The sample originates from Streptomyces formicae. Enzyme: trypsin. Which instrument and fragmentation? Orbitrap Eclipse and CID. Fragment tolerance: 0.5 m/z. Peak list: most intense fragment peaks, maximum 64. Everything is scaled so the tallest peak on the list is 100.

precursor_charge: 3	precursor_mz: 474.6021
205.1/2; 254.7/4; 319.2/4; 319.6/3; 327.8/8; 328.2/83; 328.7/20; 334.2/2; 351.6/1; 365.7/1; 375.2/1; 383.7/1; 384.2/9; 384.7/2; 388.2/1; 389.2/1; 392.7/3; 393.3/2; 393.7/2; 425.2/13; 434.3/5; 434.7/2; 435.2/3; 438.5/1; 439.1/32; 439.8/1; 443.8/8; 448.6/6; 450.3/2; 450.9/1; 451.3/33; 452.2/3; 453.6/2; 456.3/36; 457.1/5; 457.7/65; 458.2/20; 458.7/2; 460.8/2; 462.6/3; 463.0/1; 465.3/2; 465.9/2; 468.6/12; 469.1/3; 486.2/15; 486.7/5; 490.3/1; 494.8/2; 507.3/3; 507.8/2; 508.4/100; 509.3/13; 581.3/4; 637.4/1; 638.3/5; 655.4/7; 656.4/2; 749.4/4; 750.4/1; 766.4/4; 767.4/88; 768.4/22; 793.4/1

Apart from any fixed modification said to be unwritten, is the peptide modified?
Yes. Mods: a TMTpro tag on the N-terminus and a TMTpro tag on K7.

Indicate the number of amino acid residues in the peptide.
Peptide length = 7 residues.

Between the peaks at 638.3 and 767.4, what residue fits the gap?
The gap equals 129.1 and corresponds to glutamate (E), which has a residue mass of 129.0.

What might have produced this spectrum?
(tmtpro)-EFGEFGK(tmtpro) (prob. 0.99)

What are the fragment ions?
451.3 → y(1)
508.4 → y(2)
254.7 → y(2) 2+
655.4 → y(3)
328.2 → y(3) 2+
392.7 → y(4) 2+
581.3 → b(2)
638.3 → b(3)
767.4 → b(4)
457.7 → b(5) 2+
766.4 → y(4)-H2O
749.4 → b(4)-H2O
468.6 → p-H2O 3+
452.2 → y(1) 13C
509.3 → y(2) 13C
656.4 → y(3) 13C
750.4 → b(4)-H2O 13C
768.4 → b(4) 13C

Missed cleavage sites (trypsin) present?
Missed cleavages: none.

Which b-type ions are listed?
b2, b3, b4 and b5.